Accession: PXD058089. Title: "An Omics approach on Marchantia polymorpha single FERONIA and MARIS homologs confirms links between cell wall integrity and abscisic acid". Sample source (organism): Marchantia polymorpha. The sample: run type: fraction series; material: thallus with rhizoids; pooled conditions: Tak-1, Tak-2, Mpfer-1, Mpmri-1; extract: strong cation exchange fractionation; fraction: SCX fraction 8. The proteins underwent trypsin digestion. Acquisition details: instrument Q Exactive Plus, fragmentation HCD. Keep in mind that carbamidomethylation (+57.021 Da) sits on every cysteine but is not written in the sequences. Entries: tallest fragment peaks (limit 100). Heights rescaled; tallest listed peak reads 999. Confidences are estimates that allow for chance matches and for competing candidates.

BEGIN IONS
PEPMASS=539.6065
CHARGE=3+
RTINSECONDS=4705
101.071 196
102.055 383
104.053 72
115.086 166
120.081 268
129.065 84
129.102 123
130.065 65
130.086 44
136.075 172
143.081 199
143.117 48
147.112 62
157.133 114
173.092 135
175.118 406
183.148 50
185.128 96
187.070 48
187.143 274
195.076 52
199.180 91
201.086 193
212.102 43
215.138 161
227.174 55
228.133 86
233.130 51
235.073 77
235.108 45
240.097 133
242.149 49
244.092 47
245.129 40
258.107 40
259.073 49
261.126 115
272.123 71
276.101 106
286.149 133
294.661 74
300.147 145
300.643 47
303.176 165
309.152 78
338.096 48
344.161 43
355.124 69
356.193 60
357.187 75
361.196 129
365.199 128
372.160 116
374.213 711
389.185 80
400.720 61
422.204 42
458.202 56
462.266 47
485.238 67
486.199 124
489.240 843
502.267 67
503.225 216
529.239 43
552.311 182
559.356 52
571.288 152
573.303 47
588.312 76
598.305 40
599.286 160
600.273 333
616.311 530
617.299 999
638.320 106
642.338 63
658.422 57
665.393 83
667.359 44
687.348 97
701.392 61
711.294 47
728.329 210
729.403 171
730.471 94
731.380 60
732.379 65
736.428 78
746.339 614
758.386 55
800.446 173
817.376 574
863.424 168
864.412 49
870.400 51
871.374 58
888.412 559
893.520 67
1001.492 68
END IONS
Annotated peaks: 175.118 is y1 +R; 303.176 is y2 +Q; 374.213 is y3 +A; 489.240 is y4 +D; 617.299 is y5 +Q; 309.152 is y5(2+); 746.339 is y6 +E; 817.376 is y7 +A; 888.412 is y8 +A; 1001.492 is y9 +L; 228.133 is b3 +GGI; 356.193 is b4 +Q; 503.225 is b5 +M[Oxidation]; 616.311 is b6 +L; 286.149 is y2-NH3; 357.187 is y3-NH3; 600.273 is y5-NH3; 300.147 is y5-H2O(2+); 300.643 is y5-NH3(2+); 728.329 is y6-H2O; 870.400 is y8-H2O; 486.199 is b5-NH3; 552.311 is b6-CH4SO; 598.305 is b6-H2O; 599.286 is b6-NH3; 665.393 is b7-CH4SO; 736.428 is b8-CH4SO; 588.312 is a6; 115.086 is int(AA-CO); 143.081 is int(AA); 157.133 is int(LA-CO); 173.092 is int(AE-CO); 185.128 is int(LA); 187.070 is int(DA); 199.180 is int(LL-CO); 201.086 is int(AE); 227.174 is int(LL); 233.130 is int(M[Oxidation]L-CO); 240.097 is int(EQ-H2O); 242.149 is int(IQ); 244.092 is int(QD); 258.107 is int(EQ); 261.126 is int(M[Oxidation]L); 272.123 is int(AAE); 276.101 is int(QM[Oxidation]); 389.185 is int(IQM[Oxidation]); 502.267 is int(IQM[Oxidation]L); 101.071 is imm(Q); 102.055 is imm(E); 104.053 is imm(M)
Sequence: GGIQM[Oxidation]LLAAEQDAQR - almost certain, 99%
Modifications: oxidation on M5
Calculated monoisotopic mass: 1615.7988 Da
Precursor error: -0.7 ppm
Bond coverage: 12 of 14
Source protein: V-type proton ATPase subunit G (AXG93_1988s1240, A0A176VVJ0)
Taxon: Marchantia polymorpha
Order taken from the database: G1-I3